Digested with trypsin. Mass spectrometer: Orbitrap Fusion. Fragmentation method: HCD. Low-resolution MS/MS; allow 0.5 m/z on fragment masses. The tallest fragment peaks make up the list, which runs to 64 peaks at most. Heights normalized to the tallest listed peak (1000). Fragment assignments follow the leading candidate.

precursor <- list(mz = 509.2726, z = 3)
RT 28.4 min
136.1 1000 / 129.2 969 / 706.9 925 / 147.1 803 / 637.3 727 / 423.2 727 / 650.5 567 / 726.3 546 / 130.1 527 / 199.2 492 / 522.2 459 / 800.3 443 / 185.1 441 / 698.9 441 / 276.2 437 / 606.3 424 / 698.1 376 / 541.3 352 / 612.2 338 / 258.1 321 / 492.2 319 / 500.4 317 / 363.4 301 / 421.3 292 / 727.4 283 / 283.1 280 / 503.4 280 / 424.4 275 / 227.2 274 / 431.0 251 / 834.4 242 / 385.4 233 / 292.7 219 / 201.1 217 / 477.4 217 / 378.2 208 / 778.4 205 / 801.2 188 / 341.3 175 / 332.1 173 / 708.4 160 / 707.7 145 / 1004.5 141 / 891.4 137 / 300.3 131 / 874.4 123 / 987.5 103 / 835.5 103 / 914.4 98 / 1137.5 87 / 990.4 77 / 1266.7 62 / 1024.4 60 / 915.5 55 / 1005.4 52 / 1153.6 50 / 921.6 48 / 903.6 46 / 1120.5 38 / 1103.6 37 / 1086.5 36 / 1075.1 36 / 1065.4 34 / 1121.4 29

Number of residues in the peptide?
12 amino acid residues.

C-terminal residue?
Lysine (K)

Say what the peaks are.
147.1 (y1 +K); 276.2 (y2 +E); 423.2 (y3 +F); 522.2 (y4 +V); 637.3 (y5 +D); 800.3 (y6 +Y); 914.4 (y7 +N); 650.5 (y10++ +RQT); 706.9 (y11++ +L); 227.2 (b2 +IL); 612.2 (b5 +RQT); 726.3 (b6 +N); 1004.5 (b8 +YD); 1103.6 (b9 +V); 129.2 (y1-H2O); 708.4 (b6-H2O); 1086.5 (b9-NH3); 199.2 (a2); 136.1 (Y immonium); 424.4 (y3 iso1); 727.4 (b6 iso1); 801.2 (y6 iso1); 915.5 (y7 iso1); 1005.4 (b8 iso1)

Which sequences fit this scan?
ILRQTNYDVFEK
Estimated confidence: 0.99

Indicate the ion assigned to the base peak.
The annotation at m/z 136.1 is Y immonium, which stands for the immonium ion of tyrosine.